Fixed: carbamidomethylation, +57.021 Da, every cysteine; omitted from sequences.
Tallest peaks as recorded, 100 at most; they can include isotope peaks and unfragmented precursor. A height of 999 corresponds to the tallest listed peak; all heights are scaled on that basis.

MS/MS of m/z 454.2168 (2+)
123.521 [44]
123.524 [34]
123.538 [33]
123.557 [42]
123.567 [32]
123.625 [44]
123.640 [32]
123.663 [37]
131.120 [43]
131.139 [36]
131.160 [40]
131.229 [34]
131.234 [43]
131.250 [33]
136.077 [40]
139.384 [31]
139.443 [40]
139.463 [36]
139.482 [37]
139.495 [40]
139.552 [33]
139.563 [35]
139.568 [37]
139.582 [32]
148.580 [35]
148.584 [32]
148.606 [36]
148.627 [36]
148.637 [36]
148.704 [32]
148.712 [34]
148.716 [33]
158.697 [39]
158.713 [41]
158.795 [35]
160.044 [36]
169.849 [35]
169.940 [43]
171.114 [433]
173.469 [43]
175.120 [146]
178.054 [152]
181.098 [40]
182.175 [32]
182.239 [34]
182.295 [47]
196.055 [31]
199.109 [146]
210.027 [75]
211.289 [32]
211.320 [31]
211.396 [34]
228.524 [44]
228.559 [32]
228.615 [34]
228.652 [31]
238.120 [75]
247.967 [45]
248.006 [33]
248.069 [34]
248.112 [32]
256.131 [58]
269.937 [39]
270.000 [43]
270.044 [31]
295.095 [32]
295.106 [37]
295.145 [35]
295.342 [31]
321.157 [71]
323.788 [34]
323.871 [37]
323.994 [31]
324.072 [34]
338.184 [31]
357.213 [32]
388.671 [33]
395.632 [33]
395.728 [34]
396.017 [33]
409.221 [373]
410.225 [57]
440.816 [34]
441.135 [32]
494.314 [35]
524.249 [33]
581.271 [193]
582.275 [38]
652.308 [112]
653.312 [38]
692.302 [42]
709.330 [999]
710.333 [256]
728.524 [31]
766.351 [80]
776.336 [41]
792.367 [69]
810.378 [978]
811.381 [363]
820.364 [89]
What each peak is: 175.120 (y1 +R); 338.184 (y2 +Y); 409.221 (y3 +A); 524.249 (y4 +D); 581.271 (y5 +G); 652.308 (y6 +A); 709.330 (y7 +G); 810.378 (y8 +T); 199.109 (b2 +PT); 256.131 (b3 +G); 321.157 (y2-17); 692.302 (y7-17); 792.367 (y8-18); 181.098 (b2-18); 238.120 (b3-18); 171.114 (a2); 136.077 (immonium Y); 410.225 (y3+i); 582.275 (y5+i); 653.312 (y6+i); 710.333 (y7+i); 811.381 (y8+i)
Likeliest peptide: PTGAGDAYR
Conf.: confident
Modified residues: none
Precursor error: -0.5 ppm
Explained intensity: 60%
Bond coverage: 8 of 8
Neutral mass: 906.419 Da
Order not shown by the fragments: none

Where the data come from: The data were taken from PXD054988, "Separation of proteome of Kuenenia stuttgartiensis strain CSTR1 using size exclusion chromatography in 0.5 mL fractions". Taxonomy: Candidatus Kuenenia stuttgartensis. Enzymatic digestion was performed using trypsin. Measured on Orbitrap Fusion (HCD).